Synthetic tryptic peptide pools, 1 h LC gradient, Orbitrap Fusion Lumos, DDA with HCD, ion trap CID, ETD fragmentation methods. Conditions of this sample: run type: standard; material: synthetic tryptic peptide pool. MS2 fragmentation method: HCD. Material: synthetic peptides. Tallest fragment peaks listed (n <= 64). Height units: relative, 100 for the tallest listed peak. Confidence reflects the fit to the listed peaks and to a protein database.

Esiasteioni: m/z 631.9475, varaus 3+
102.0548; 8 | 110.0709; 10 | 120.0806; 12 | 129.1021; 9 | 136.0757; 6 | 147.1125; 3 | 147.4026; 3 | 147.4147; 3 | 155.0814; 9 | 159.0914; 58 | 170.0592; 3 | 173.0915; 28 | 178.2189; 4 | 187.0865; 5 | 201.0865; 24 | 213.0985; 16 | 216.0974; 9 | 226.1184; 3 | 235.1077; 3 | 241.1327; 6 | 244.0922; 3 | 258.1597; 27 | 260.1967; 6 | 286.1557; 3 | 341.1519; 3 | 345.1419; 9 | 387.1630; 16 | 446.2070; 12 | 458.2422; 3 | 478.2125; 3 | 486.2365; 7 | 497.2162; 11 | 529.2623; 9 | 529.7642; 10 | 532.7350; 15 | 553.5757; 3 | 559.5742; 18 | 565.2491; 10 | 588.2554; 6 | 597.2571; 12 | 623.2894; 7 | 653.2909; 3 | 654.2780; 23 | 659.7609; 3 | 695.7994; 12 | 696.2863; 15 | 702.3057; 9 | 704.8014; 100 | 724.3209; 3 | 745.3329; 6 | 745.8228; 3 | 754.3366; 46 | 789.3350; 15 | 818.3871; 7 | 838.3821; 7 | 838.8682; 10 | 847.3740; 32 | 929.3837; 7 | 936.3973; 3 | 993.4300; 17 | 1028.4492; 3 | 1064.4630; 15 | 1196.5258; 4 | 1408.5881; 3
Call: AEWVTNEAGFSHSHQHG (99%)
Precursor mass error: +0.9 ppm | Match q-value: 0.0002 | Termini: one end was not made by the enzyme
Ions assigned:
102.05  imm E
110.07  imm H
120.08  imm F
159.09  imm W
173.09  a2
201.09  b2
213.10  y2
216.10  int(TN)
235.11  int(FS)
244.09  int(NE)
258.16  int(WV-CO)
286.16  int(WV)
341.15  y3
345.14  int(TNE)
387.16  b3
458.24  a4
478.21  y4
486.24  b4
497.22  y9^2+
532.74  y10^2+
565.25  y5
588.26  y11-H2O^2+
597.26  y11^2+
654.28  y12^2+
695.80  y13-H2O^2+
696.29  y13-NH3^2+
702.31  y6
704.80  y13^2+
745.33  y14-H2O^2+
745.82  y14-NH3^2+
754.34  y14^2+
789.34  y7
838.87  y15-NH3^2+
847.37  y15^2+
936.40  y8
993.43  y9
1064.46  y10
1408.59  y13